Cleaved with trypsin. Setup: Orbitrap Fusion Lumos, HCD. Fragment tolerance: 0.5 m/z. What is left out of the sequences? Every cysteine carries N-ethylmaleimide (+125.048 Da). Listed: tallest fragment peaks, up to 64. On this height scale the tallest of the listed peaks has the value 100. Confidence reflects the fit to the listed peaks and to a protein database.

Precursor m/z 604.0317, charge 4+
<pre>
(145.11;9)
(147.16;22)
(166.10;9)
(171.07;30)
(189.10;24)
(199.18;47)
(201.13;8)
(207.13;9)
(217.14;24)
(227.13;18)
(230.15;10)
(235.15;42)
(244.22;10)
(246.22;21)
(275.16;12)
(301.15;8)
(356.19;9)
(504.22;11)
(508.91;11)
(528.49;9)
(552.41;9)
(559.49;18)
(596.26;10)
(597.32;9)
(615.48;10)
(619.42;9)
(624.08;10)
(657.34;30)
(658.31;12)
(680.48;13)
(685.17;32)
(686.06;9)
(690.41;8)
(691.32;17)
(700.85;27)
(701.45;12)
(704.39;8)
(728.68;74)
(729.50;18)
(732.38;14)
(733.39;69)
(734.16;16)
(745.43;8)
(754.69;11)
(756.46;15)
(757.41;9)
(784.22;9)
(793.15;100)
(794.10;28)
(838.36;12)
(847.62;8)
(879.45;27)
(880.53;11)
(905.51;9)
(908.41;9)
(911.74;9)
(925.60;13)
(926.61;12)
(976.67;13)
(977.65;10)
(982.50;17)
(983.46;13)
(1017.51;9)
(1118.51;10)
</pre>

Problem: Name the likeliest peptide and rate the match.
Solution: TDPHLCDFLETHFLDEEVK (secure)

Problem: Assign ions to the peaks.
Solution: 733.39 is y17 3+ | 199.18 is b2-H2O | 879.45 is y7 | 189.10 is a2 | 217.14 is b2 | 147.16 is y1 | 246.22 is y2 | 559.49 is y9 2+ | 732.38 is y6 | 680.48 is y11 2+ or b16 3+ | 925.60 is y14 2+ | 504.22 is y4 | 880.53 is y7 M+1 | 508.91 is y8 2+ | 624.08 is y10 2+ | 619.42 is y5 | 690.41 is b11-H2O 2+